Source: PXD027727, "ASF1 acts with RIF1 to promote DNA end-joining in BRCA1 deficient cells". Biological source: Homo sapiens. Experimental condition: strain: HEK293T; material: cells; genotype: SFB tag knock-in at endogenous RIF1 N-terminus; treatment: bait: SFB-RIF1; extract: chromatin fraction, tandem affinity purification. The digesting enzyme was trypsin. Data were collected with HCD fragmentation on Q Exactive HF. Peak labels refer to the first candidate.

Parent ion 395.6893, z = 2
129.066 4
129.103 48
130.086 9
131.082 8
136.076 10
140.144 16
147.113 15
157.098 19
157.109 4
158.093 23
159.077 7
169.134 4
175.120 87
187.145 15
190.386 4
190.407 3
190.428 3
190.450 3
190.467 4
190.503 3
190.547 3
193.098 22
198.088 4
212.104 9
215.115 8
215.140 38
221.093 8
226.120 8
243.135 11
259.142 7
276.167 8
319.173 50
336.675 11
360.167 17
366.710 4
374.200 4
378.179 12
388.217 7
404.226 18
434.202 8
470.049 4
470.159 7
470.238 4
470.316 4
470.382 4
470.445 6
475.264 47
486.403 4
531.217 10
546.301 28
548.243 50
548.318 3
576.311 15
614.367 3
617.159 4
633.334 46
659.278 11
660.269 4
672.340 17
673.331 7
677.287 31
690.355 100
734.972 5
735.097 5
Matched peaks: y1-H2O 157.11; y1-NH3 158.09; y1 175.12; a2 215.14; b2 243.14; y3 319.17; y4 434.20; y5-NH3 531.22; y5 548.24; y6-H2O 659.28; y6 677.29
Proposed peptide: LENDGSR, probability 0.99
Elemental formula: C30H51N11O14; Error: +3.0 ppm; Intensity explained: 33%; Bond coverage: 5 of 6; From protein: Nuclear pore complex protein Nup93 (NUP93, Q8N1F7); Protein's organism: Homo sapiens; Neutral mass: 789.364 Da; Order not shown by the fragments: G5-S6
Likely interfering peptide: VGSAAQTR, 2+, precursor 395.21. Ions: b2 157.10; y2 276.17; y3 404.23; y4 475.26; y5 546.30; y6 633.33; y7 690.36